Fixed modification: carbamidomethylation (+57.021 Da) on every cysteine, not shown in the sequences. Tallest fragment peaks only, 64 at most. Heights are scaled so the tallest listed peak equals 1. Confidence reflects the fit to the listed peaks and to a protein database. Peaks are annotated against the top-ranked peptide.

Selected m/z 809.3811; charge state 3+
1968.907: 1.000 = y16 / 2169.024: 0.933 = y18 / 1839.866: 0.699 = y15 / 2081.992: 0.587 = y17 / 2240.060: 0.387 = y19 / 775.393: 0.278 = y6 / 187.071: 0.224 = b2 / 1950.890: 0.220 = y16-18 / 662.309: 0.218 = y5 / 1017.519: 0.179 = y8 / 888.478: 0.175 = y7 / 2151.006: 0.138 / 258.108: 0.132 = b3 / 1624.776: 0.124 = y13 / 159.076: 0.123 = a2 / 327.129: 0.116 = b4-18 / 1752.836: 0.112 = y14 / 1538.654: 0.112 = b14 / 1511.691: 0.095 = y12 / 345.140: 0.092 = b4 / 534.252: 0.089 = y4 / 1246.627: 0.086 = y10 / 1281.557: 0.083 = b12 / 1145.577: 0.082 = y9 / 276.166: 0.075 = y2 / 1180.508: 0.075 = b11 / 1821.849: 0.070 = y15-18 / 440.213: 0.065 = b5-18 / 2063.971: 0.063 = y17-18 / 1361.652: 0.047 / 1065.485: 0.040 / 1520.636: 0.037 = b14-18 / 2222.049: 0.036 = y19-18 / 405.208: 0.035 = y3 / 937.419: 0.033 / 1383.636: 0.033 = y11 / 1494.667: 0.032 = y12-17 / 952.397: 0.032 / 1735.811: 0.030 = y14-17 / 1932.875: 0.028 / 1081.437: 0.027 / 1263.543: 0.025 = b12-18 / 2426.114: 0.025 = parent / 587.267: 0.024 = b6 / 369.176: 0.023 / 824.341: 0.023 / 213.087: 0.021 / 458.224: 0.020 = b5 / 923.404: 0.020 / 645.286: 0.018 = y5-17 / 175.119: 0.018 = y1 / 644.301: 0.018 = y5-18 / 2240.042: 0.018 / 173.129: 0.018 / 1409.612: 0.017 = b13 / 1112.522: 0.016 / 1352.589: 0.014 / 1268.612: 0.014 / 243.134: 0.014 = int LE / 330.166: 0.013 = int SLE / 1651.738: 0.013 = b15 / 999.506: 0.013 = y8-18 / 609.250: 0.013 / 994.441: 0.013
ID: DAASLESQLQDTQELLQEETR and a sodium ion in place of a proton (+21.982 Da), position not fixed by the fragments
Confidence in the match: 90%
Lower-ranked matches: -
From protein: Myosin-10 (MYH10, P35580) | Taxon: Homo sapiens | Observed mass: 2425.121 Da

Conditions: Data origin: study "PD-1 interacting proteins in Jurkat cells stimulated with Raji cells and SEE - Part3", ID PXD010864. organism=Homo sapiens. The sample: strain: Jurkat T cells with Raji B cells; material: cell lysate; extract: Strep-Tactin affinity purification of PD-1 complexes. Protein digestion was performed with trypsin. Measured on Orbitrap Fusion Lumos. Fragment peaks have been charge-reduced to 1+ wherever their charge could be determined.